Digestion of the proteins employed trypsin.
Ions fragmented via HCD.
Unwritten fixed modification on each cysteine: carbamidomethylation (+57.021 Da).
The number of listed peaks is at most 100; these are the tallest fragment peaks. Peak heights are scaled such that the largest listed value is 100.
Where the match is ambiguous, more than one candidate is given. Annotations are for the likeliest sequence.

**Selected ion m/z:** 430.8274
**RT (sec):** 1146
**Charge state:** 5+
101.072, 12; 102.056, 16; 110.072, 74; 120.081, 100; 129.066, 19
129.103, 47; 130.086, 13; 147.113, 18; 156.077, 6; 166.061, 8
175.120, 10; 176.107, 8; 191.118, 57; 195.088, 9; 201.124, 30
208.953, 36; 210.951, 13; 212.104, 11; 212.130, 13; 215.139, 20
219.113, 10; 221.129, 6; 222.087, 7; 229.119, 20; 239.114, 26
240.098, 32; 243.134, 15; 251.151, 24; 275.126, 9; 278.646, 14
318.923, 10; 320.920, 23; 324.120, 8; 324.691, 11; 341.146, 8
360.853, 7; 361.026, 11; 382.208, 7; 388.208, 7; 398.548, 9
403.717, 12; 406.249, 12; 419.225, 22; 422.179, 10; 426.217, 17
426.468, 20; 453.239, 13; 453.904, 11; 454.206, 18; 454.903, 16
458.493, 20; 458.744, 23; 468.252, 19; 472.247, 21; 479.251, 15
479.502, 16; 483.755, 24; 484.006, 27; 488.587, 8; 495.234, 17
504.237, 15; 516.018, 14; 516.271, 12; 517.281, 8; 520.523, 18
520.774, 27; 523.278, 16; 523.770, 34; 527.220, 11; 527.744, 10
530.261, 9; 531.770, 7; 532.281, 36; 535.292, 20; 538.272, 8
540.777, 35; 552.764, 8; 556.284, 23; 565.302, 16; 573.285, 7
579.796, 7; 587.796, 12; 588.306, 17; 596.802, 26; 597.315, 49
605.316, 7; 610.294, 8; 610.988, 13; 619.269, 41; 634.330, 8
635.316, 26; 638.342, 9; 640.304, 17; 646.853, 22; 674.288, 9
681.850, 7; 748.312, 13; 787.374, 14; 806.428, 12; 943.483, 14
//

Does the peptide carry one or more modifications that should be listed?
No reportable modification.

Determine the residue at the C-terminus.
Lysine, symbol K.

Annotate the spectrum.
y1 +K (147.113) | y4 +TGN (419.225) | y5 +H (556.284) | y5++ (278.646) | y7 +HI (806.428) | y7++ (403.717) | y8 +H (943.483) | y8++ (472.247) | y9++ +H (540.777) | y9+++ (360.853) | y10++ +L (597.315) | y10+++ (398.548) | y11++ +V (646.853) | y15+++ (565.302) | y16+++ +H (610.988) | b2 +AF (219.113) | b14+++ (532.281) | y1-H2O (129.103) | y1-NH3 (130.086) | y5-H2O (538.272) | y9-H2O++ (531.770) | y11-NH3++ (638.342) | a2 (191.118) | int LHH (388.208) | H immonium (110.072) | F immonium (120.081)

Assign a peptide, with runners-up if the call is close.
AFTHSSNLVLHHHIHTGNK - confident, 99%